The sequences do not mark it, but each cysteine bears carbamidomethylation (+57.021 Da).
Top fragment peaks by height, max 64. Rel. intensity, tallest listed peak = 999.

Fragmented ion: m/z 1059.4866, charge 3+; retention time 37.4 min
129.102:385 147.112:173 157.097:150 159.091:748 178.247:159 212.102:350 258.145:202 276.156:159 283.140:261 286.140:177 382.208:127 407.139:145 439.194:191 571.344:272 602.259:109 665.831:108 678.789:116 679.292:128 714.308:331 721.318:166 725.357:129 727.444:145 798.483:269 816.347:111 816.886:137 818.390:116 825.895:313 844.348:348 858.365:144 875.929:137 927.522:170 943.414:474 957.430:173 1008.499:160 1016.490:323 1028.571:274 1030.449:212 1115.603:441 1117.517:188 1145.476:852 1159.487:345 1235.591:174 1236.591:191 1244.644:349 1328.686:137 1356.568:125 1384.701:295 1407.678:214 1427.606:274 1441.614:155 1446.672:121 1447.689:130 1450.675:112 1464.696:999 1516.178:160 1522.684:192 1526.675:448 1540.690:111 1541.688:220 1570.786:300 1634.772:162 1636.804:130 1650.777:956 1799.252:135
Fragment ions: 129.102 = a(2), 147.112 = y(1), 157.097 = b(2), 159.091 = Imm-W, 212.102 = int PN, 258.145 = a(3), 276.156 = y(2), 283.140 = int PNA, 286.140 = b(3), 382.208 = int PNAV, 407.139 = int WGM[+31.9898], 439.194 = int HVSD, 571.344 = y(5), 678.789 = b(12)^2, 679.292 = b(12)^2 iso1, 714.308 = b(13)^2, 727.444 = y(6), 798.483 = y(7), 816.347 = a(7), 816.886 = y(14)-18^2, 825.895 = y(14)^2, 844.348 = b(7), 927.522 = y(8), 943.414 = b(8), 1016.490 = y(18)^2, 1028.571 = y(9), 1030.449 = b(9), 1115.603 = y(10), 1117.517 = y(20)^2, 1145.476 = b(10), 1235.591 = y(22)^2, 1244.644 = y(11), 1356.568 = b(12), 1407.678 = y(12), 1427.606 = b(13), 1446.672 = y(13)-18, 1464.696 = y(13), 1526.675 = b(14), 1650.777 = y(14)
Matches:
#1 GVEEEYHVSDPNAVWGM[+31.9898]ESTEARPVVEK (prob. 0.90)
Mods: dioxidation on M17
Formula: C136H206N36O50S
Share of listed intensity explained: 74%
Cleavages seen: 21 of 27
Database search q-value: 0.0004
Stretches of unproven order: G1-V2, E4-Y6, P11-N12, P24-V26

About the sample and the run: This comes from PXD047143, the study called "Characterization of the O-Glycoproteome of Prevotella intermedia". The biological source of the sample is Prevotella intermedia ATCC 25611 = DSM 20706. Recorded for this sample: strain: ATCC 25611. Digestion protease: trypsin. Recorded on Orbitrap Fusion Lumos.